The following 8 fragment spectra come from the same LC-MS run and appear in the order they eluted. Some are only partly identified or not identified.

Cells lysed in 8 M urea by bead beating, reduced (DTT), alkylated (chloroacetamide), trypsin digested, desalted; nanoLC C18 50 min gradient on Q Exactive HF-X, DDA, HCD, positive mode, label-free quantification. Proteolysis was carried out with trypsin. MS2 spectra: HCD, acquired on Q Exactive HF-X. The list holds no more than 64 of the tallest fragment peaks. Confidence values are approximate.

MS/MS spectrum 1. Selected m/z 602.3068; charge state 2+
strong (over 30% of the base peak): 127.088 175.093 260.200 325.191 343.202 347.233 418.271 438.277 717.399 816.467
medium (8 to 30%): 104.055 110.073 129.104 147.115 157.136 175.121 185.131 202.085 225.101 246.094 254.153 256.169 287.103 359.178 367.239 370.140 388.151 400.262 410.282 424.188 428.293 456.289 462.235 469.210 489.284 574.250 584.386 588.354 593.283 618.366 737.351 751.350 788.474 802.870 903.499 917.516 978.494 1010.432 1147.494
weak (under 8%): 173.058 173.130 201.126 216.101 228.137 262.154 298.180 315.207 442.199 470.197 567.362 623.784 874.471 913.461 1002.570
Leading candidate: N(+0.98)GNTVEVNLSR, probability 0.98
Chemical formula: C48H82N16O20
Intensity explained: 21%
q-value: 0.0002
Fragment ions:
173.058  b2
175.121  y1
262.154  y2
287.103  b3
370.140  b4-H2O
388.151  b4
469.210  b5-H2O
470.197  b5-NH3
489.284  y4
588.354  y5
717.399  y6
816.467  y7
917.516  y8

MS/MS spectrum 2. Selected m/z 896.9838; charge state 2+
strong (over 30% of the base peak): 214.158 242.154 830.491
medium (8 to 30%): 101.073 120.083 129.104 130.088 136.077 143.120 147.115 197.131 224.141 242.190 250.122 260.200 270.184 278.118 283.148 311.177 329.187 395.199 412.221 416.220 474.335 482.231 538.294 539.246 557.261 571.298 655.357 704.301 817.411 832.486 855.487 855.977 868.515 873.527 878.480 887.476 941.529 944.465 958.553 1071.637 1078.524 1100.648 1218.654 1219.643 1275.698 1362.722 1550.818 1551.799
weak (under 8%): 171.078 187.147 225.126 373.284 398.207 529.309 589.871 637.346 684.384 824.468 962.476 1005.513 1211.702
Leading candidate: QLSTSGM(+15.99)IQPMQTLIK via the M+1 peak, probability 0.99
Chemical formula: C76H134N20O25S2
Intensity explained: 59%
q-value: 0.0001
Fragment ions:
101.073  a1
129.104  y1-H2O
130.088  y1-NH3
147.115  y1
214.158  a2
224.141  b2-H2O
225.126  b2-NH3
242.154  b2
242.190  y2-H2O
260.200  y2
311.177  b3-H2O
329.187  b3
373.284  y3
412.221  b4-H2O
474.335  y4
557.261  b6-NH3
571.298  internal PMQTL
684.384  internal PMQTLI
704.301  b7-NH3
830.491  y7
887.476  parent-H2O^2+
941.529  y8-NH3
944.465  b9-H2O
958.553  y8
962.476  b9
1071.637  y9
1211.702  y11-CH4SO
1275.698  y11
1362.722  y12
1550.818  y14

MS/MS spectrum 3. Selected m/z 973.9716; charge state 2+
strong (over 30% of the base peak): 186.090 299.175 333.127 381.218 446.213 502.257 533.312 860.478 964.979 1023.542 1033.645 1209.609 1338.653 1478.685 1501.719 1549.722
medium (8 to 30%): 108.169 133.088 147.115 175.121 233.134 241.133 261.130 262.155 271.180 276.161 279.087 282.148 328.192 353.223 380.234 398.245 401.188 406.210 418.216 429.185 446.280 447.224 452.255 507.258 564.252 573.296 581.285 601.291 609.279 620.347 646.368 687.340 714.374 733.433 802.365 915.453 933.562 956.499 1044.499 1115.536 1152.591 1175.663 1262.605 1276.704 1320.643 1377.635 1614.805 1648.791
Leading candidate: ANM(+15.99)LYEGEYPMVSALSR, probability 0.99
Chemical formula: C84H131N21O28S2
Intensity explained: 41%
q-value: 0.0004
Fragment ions:
175.121  y1
186.090  b2
262.155  y2
333.127  b3
418.216  a4
429.185  b4-NH3
446.213  b4
446.280  y4
533.312  y5
581.285  a5
609.279  b5
860.478  y8
1023.542  y9
1152.591  y10
1209.609  y11
1320.643  y12-H2O
1338.653  y12
1501.719  y13
1614.805  y14

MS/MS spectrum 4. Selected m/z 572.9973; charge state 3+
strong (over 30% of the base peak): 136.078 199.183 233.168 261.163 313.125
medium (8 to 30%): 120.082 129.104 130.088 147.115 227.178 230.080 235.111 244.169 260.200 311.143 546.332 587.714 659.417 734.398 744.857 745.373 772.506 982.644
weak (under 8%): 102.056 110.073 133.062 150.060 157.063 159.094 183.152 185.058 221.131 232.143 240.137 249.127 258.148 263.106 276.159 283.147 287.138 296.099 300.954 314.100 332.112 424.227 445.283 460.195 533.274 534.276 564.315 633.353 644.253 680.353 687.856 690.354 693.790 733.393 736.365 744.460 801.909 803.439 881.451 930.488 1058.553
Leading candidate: N(+0.98)NTFEKPILLTNAIK, probability 0.60; else NN(+0.98)TFEKPILLTNAIK, probability 0.35
Localization is not certain.
Fragment ions under the best match:
102.056  imm. E
120.082  imm. F
129.104  y1-H2O
130.088  y1-NH3
147.115  y1
230.080  b2
260.200  y2
314.100  b3-NH3
445.283  y4
546.332  y5
659.417  y6
744.460  y13^2+
772.506  y7
982.644  y9

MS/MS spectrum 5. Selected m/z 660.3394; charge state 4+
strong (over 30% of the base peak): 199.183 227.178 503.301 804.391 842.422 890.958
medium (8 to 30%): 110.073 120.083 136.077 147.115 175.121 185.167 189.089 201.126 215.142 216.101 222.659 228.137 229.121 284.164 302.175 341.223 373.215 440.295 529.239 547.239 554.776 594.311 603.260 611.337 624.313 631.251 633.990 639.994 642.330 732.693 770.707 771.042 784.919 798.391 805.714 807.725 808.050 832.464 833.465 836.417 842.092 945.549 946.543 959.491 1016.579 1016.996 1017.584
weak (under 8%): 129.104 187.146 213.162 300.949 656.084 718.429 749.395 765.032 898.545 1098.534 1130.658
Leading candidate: ILTNYDHPDAFETDLFVSDLRR via the M+1 peak, probability 0.98
Chemical formula: C118H177N31O38
Intensity explained: 61%
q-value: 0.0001
Fragment ions:
110.073  imm. H
120.083  imm. F
136.077  imm. Y
175.121  y1
187.146  internal LT-CO
199.183  a2
201.126  internal DL-CO
215.142  internal LT
216.101  internal TN
222.659  y3^2+
227.178  b2
229.121  internal DL
503.301  y8^2+
594.311  y15^3+
611.337  y10^2+
639.994  y16^3+
732.693  y18^3+
749.395  y12^2+
770.707  y19^3+
771.042  y19^3+ iso1
784.919  y13^2+
804.391  y20^3+
842.092  y21^3+
842.422  y21^3+ iso1
890.958  y15^2+
959.491  y16^2+
1016.996  y17^2+
1098.534  y18^2+

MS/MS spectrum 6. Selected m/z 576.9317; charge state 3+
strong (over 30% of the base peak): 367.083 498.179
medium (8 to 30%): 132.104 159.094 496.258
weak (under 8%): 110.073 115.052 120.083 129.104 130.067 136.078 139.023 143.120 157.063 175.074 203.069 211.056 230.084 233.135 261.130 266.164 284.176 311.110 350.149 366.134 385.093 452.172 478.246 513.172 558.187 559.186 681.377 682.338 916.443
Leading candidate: SDYM(+15.99)LWSFWPDHK via the M+1 peak, probability 0.95
Chemical formula: C82H106N18O22S
Intensity explained: 21%
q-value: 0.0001
Fragment ions:
110.073  imm. H
120.083  imm. F
129.104  y1-H2O
136.078  imm. Y
159.094  imm. W
175.074  a2
203.069  b2
266.164  y2-H2O
284.176  y2
366.134  b3
478.246  y4-H2O
496.258  y4
513.172  b4
682.338  y5
916.443  y7

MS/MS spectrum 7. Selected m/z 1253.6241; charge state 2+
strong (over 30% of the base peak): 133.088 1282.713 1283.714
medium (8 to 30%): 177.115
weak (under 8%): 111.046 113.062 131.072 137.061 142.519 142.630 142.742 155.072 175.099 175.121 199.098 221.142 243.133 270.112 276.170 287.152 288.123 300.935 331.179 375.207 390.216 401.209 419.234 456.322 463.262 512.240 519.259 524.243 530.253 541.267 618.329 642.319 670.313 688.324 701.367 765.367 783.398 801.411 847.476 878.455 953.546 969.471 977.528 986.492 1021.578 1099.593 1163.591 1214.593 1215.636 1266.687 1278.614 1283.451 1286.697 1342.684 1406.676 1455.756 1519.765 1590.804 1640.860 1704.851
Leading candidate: GTELESAINALQDGEVLM(+15.99)VENTR via the M+1 peak, probability 0.99
Chemical formula: C103H173N29O41S
Intensity explained: 27%
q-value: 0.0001
Fragment ions:
175.121  y1
270.112  b3-H2O
276.170  y2
288.123  b3
390.216  y3
401.209  b4
512.240  b5-H2O
519.259  y4
530.253  b5
618.329  y5
670.313  b7-H2O
688.324  b7
701.367  y6-CH4SO
765.367  y6
783.398  b8-H2O
801.411  b8
878.455  y7
969.471  b10-NH3
977.528  y8
986.492  b10
1099.593  y10-CH4SO
1163.591  y10
1278.614  y11
1342.684  y12-CH4SO
1406.676  y12
1455.756  y13-CH4SO
1519.765  y13
1590.804  y14
1704.851  y15

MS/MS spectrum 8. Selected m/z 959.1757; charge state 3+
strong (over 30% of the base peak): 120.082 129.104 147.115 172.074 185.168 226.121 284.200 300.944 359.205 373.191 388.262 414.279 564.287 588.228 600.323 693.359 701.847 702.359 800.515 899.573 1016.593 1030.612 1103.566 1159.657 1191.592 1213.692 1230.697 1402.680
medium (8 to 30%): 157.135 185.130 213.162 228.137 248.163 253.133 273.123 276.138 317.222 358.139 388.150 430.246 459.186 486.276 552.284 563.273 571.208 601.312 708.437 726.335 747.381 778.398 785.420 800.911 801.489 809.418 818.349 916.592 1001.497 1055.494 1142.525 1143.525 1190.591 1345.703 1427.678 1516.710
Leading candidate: LVALETVFPQFINPDSPTQNVGGAMTK via the M+1 peak, probability 0.90
Chemical formula: C129H204N32O40S
Intensity explained: 36%
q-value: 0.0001
Fragment ions:
120.082  imm. F
129.104  y1-H2O
147.115  y1
185.168  a2
213.162  b2
248.163  y2
284.200  b3
373.191  internal FPQ
486.276  internal PQFI
552.284  y11^2+
564.287  y6
600.323  internal PQFIN
701.847  y14^2+
708.437  b7-H2O
1001.497  y19^2+
1103.566  y11
1190.591  y12
1191.592  y12 iso1
1402.680  y14
1516.710  y15